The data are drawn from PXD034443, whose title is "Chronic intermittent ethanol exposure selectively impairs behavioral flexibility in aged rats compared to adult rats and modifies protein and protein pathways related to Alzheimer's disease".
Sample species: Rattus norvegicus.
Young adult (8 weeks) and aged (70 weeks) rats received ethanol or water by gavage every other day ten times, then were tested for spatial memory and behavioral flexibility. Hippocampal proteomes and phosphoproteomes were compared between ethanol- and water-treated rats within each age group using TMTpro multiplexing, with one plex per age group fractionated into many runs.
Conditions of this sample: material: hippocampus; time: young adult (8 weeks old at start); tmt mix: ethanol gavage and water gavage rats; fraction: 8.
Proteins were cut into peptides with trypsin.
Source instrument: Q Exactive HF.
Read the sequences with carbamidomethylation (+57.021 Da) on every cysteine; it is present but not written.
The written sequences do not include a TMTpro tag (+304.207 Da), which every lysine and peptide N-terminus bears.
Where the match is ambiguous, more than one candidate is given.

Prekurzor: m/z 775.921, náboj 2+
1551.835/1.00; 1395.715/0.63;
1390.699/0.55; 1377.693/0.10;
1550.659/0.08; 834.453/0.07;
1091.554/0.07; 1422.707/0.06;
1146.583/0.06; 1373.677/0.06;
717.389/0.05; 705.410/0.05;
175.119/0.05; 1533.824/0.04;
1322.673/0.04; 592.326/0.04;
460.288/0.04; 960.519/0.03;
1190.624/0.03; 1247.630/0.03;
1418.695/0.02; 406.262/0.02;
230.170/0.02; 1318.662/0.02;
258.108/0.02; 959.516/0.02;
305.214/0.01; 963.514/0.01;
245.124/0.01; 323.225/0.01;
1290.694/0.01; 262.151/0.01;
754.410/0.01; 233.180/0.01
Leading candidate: TGELEQEVVSR
Match confidence: probable
PTMs: only the fixed ones
Molecular formula: C59[13C]7H112N16[15N]2O24
Share of listed intensity explained: 15%
Bonds covered: 8 of 10
From protein: Drebrin-like protein (Dbnl, Q9JHL4)
Residues: 240-250
Organism: Rattus norvegicus
Order not fixed by the main ion series: G2-E3, Q6-E7
Peak labels: 175.119: y1+, 245.124: y2-NH3+, 262.151: y2+, 305.214: whole tag, 406.262: b1+, 460.288: y4+, 592.326: b3+, 705.410: b4+, 717.389: y6+, 834.453: b5+, 959.516: y8+, 1091.554: b7+, 1190.624: b8+